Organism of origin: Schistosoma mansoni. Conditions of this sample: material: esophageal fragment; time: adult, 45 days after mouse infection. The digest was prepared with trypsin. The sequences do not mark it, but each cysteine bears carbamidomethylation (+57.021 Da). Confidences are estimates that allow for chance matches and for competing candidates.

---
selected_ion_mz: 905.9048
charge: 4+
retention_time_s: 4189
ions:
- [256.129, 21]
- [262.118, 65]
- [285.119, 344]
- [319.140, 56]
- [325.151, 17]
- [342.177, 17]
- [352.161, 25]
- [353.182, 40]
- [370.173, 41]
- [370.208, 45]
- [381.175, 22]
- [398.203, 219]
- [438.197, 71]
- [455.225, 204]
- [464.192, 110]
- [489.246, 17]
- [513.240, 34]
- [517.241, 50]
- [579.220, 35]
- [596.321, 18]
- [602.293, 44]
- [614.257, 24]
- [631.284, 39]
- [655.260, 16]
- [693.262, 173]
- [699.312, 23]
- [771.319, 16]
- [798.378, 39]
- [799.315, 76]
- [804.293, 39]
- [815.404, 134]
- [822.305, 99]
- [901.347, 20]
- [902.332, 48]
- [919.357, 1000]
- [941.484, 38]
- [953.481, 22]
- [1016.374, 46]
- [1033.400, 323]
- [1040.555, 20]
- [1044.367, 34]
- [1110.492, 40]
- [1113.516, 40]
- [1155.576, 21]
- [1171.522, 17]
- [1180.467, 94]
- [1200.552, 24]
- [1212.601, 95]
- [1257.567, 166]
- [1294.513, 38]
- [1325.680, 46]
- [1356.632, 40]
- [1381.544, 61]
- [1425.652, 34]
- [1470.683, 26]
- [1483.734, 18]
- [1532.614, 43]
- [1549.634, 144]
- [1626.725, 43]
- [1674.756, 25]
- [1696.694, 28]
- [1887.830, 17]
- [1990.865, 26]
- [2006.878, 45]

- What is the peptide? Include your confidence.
  * (ac)-AGNLGFNVGSCGSNVHPTLFPASNFNPENDCER, 99%

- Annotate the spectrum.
  int PAS 256.129
int FN 262.118
b3 285.119
int GFN 319.140
int GNLG 342.177
int PASN 370.173
a4 370.208
b4-17 381.175
b4 398.203
b5-17 438.197
b5 455.225
y3 464.192
int PASNF 517.241
y4 579.220
b6 602.293
int PASNFN 631.284
y5 693.262
b7-17 699.312
b8-17 798.378
y6-18 804.293
b8 815.404
y6 822.305
y7-18 901.347
y7-17 902.332
y7 919.357
y8-17 1016.374
y8 1033.400
y9 1180.467
y10 1294.513
y11 1381.544
y13-17 1532.614
y13 1549.634
y14 1696.694
y17-17 1990.865

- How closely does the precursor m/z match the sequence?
  m/z (calc) = 905.9034; error = +1.5 ppm.

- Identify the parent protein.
  Annexin (G4VI62), residues 2 to 34.

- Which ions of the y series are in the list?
  y3, y4, y5, y6, y7, y8, y9, y10, y11, y13 and y14.

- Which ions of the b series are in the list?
  b3, b4, b5, b6 and b8.